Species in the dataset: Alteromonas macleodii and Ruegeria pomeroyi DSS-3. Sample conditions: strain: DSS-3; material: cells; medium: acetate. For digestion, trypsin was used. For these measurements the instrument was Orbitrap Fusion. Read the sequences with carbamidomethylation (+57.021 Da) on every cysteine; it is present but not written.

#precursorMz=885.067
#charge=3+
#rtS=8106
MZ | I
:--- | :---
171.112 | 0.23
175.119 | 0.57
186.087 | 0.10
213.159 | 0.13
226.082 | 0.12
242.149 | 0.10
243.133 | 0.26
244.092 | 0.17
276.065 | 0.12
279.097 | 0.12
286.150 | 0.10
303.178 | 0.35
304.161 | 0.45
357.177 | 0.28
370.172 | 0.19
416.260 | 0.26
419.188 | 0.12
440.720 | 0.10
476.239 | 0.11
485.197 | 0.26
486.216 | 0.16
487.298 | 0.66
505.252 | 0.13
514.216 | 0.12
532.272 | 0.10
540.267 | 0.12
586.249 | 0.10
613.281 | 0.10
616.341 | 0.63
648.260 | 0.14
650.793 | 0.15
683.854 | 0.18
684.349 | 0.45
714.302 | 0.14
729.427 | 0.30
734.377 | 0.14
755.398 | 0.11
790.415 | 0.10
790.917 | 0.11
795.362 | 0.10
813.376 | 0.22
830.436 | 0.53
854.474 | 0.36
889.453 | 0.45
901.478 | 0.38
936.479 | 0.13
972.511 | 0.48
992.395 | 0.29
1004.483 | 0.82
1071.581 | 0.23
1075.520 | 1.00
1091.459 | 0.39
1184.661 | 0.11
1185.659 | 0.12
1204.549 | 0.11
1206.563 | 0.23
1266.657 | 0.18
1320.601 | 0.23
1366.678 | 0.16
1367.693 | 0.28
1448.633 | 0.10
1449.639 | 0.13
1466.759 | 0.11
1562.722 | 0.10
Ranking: {"YDPSGQDTGAVLENMADCLEALQR": "99%"}
PTMs: only the fixed ones
Calculated mass: 2652.1796 Da
Bonds covered: 16 of 23
Observed mass: 2652.179 Da
Peak labels: 175.119 [y1+], 303.178 [y2+], 416.260 [y3+], 487.298 [y4+], 616.341 [y5+], 729.427 [y6+], 889.453 [y7+], 1004.483 [y8+], 1075.520 [y9+], 1206.563 [y10+], 1320.601 [y11+], 1449.639 [y12+], 1562.722 [y13+], 279.097 [b2+], 648.260 [b6+], 992.395 [b10+], 1091.459 [b11+], 1204.549 [b12+], 286.150 [y2-NH3+], 186.087 [internal-GQ], 213.159 [internal-VL], 243.133 [internal-LE], 244.092 [internal-QD], 276.065 [internal-DC], 370.172 [internal-PSGQ], 485.197 [internal-PSGQD], 586.249 [internal-PSGQDT]
Likely interfering peptide: VAADDILRPGTEEVLVAAGQLIDER, charge 3, m/z 884.14; its peaks: 171.112 [b2+], 242.149 [b3+], 304.161 [y2+], 357.177 [b4+], 419.188 [y3+], 532.272 [y4+], 830.436 [y7+], 854.474 [b8+], 901.478 [y8+], 972.511 [y9+], 1071.581 [y10+], 1184.661 [y11+]